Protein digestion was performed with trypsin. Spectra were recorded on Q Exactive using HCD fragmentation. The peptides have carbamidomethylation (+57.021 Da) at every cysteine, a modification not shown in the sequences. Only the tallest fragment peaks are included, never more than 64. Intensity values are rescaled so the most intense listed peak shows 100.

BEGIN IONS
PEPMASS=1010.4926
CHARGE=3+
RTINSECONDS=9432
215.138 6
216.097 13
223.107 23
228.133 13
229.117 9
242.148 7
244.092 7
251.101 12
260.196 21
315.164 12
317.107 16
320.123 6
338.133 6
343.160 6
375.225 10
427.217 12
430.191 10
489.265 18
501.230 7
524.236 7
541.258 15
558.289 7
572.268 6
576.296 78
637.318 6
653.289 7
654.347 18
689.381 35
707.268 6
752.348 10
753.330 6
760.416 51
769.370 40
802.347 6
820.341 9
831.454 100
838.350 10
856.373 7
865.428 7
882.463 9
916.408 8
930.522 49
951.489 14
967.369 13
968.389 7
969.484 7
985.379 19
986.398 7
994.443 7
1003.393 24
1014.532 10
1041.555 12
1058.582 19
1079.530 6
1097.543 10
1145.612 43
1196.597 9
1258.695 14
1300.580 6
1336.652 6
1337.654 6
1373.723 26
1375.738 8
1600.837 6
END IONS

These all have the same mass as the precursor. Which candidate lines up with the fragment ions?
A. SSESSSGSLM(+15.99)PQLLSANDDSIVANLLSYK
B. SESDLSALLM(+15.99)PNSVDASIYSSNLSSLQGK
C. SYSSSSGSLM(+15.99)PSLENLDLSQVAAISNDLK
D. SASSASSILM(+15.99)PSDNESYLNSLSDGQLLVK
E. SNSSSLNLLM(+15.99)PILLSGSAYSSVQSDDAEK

Best fit: C
Totals of matched b and y ions: 0 for A, 0 for B, 17 for C, 0 for D and 0 for E.

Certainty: high
Peak annotations: 216.10 [internal SQ] | 223.11 [a2+] | 228.13 [internal NL] | 229.12 [internal LD] | 242.15 [internal VAA] | 244.09 [internal EN] | 251.10 [b2+] | 260.20 [y2+] | 315.16 [internal SQV] | 317.11 [internal SND] | 320.12 [b3-H2O+] | 338.13 [b3+] | 343.16 [internal NLD] | 375.23 [y3+] | 427.22 [internal PSLE] | 430.19 [internal ISND] | 489.27 [y4+] | 541.26 [internal PSLEN] | 558.29 [y5-H2O+] | 576.30 [y5+] | 654.35 [internal PSLENL] | 689.38 [y6+] | 760.42 [y7+] | 831.45 [y8+] | 838.35 [b9-H2O+] | 856.37 [b9+] | 930.52 [y9+] | 1003.39 [b10+] | 1041.56 [y10-NH3+] | 1058.58 [y10+] | 1145.61 [y11+] | 1258.70 [y12+] | 1337.65 [y26-H2O++] | 1373.72 [y13+] | 1600.84 [y15+]